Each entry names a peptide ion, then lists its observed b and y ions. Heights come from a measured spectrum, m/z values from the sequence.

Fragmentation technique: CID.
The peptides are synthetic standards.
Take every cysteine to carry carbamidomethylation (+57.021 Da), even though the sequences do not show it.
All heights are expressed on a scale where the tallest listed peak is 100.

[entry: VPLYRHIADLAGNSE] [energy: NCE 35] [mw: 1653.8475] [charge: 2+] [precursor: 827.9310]
        mass        I (%)   annotation
======================================
     235.092            1           y2
     310.213            3           b3
     349.135            2           y3
     406.157            5           y4
     440.264            2        b7 2+
     473.276            3           b4
     475.782            3        b8 2+
     477.194           17           y5
     533.296           24        b9 2+
     589.838           50       b10 2+
     590.278           50           y6
     625.356           35       b11 2+
     629.377           28           b5
     653.867           29       b12 2+
     673.328            8       y12 2+
     705.305           16           y7
     710.888          100       b13 2+
     729.870           12       y13 2+
     754.404           98       b14 2+
     766.436           23           b6
     776.342           21           y8
     778.397           52       y14 2+
     879.520           76           b7
     889.426            7           y9
     950.557           58           b8
    1026.485           20          y10
    1065.584           88           b9
    1178.668           61          b10
    1182.586           12          y11
    1249.705           52          b11
    1306.727           12          b12
    1345.650           15          y12
    1420.770            2          b13
    1458.734            8          y13
    1507.802            1          b14
    1555.786            1          y14
$$$$

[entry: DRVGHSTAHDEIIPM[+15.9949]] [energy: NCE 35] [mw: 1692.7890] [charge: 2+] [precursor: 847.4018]
        mass        I (%)   annotation
======================================
     263.106           25           y2
     371.204            1           b3
     376.190            4           y3
     377.186            1        b7 2+
     428.225            1           b4
     471.223            1        y8 2+
     481.234            1        b9 2+
     489.274            1           y4
     538.747            4       b10 2+
     565.263            2       y10 2+
     565.284            2           b5
     603.268            7       b11 2+
     618.317            2           y5
     652.316            2           b6
     659.810           26       b12 2+
     662.304            1       y12 2+
     716.352           50       b13 2+
     733.344            2           y6
     753.364            2           b7
     764.879           15       b14 2+
     789.888            9       y14 2+
     824.401            6           b8
     870.403            3           y7
     941.440            1           y8
     961.460            4           b9
    1042.487            1           y9
    1076.487            8          b10
    1129.519            2          y10
    1205.529            3          b11
    1266.578            1          y11
    1318.613           12          b12
    1323.600            1          y12
    1422.668            1          y13
    1431.698          100          b13
    1528.750            1          b14
$$$$

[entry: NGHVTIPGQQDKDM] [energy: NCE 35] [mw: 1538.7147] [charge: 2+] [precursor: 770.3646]
        mass        I (%)   annotation
======================================
     265.085            2           y2
     309.131            8           b3
     360.195            1        b7 2+
     388.706            1        b8 2+
     393.180            5           y3
     408.199            9           b4
     411.177            5        y7 2+
     508.207            7           y4
     509.247            9           b5
     516.245            2        y9 2+
     574.278            3       b11 2+
     616.303            2       y11 2+
     622.331           39           b6
     636.266            8           y5
     638.326            9       b12 2+
     684.832           38       y12 2+
     695.839           34       b13 2+
     713.343            9       y13 2+
     764.324            1           y6
     821.346            4           y7
     904.464            3           b9
     918.399          100           y8
    1031.483           12           y9
    1032.522            8          b10
    1132.530           20          y10
    1147.549            5          b11
    1231.599           11          y11
    1275.644            3          b12
    1368.658            1          y12
    1425.679            1          y13
$$$$

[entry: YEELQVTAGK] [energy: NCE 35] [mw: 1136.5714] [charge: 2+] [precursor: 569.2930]
        mass        I (%)   annotation
======================================
     204.134            5           y2
     238.147            1        y5 2+
     275.171           11           y3
     293.113           47           b2
     302.177            1        y6 2+
     358.719            1        y7 2+
     376.219           26           y4
     422.156           21           b3
     423.240            4        y8 2+
     475.287           23           y5
     487.761            1        y9 2+
     535.240           15           b4
     603.346           34           y6
     663.298            9           b5
     716.430           35           y7
     762.367           13           b6
     845.473          100           y8
     863.415            7           b7
     934.452            7           b8
     974.515            8           y9
     991.473            2           b9
$$$$

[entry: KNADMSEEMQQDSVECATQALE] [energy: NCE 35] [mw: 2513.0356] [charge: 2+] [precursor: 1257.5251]
        mass        I (%)   annotation
======================================
     429.209            3           b4
     460.240            3           y4
     560.250            3           b5
     561.288            4           y5
     632.325            4           y6
     647.282            4           b6
     704.279            1       b12 2+
     747.795            2       b13 2+
     776.324           17           b7
     792.356            7           y7
     797.330            1       b14 2+
     905.367           20           b8
     921.398           18           y8
     941.866            3       b16 2+
     977.385            6       b17 2+
    1020.467            9           y9
    1027.909            6       b18 2+
    1036.407           37           b9
    1091.938           24       b19 2+
    1107.499           11          y10
    1127.456           64       b20 2+
    1164.466           38          b10
    1183.999          100       b21 2+
    1222.526            8          y11
    1292.525           26          b11
    1350.584           13          y12
    1407.552           28          b12
    1478.643           18          y13
    1494.583           12          b13
    1593.652           50          b14
    1609.683           11          y14
    1722.695           26          b15
    1738.726            6          y15
    1867.768            4          y16
    1882.725           10          b16
    1953.762           15          b17
    1954.800           12          y17
$$$$

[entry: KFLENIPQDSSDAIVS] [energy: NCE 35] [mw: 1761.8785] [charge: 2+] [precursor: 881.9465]
        mass        I (%)   annotation
======================================
     276.171            1           b2
     318.202            1           y3
     389.239            3           y4
     389.255            3           b3
     504.266            1           y5
     518.297            4           b4
     543.285            1        b9 2+
     586.801            1       b10 2+
     591.298            2           y6
     630.317            6       b11 2+
     632.340            2           b5
     678.330            2           y7
     687.830            2       b12 2+
     723.349           17       b13 2+
     745.424          100           b6
     779.891           60       b14 2+
     793.357            8           y8
     829.425           87       b15 2+
     842.477            4           b7
     921.416            2           y9
     970.536            6           b8
    1018.469           80          y10
    1085.563            5           b9
    1131.553            4          y11
    1172.595            4          b10
    1245.596            3          y12
    1259.627            1          b11
    1374.638            6          y13
    1374.654            6          b12
    1445.691            5          b13
    1487.722            1          y14
    1558.775            6          b14
    1634.791            1          y15
$$$$

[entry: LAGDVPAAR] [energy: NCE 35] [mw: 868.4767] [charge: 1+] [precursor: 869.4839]
        mass        I (%)   annotation
======================================
     246.156            1           y2
     317.193            1           y3
     357.177            1           b4
     414.246            7           y4
     456.245            1           b5
     513.314          100           y5
     553.298            1           b6
     624.335            1           b7
     628.341            1           y6
     685.363            1           y7
     695.372            1           b8
     756.400            1           y8
$$$$

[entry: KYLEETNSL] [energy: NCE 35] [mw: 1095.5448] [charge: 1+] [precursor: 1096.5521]
        mass        I (%)   annotation
======================================
     405.250            6           b3
     434.225            4           y4
     534.292           25           b4
     563.267            3           y5
     663.335           38           b5
     692.310            5           y6
     764.383           56           b6
     805.394           13           y7
     878.425           88           b7
     965.457          100           b8
     968.457           25           y8
$$$$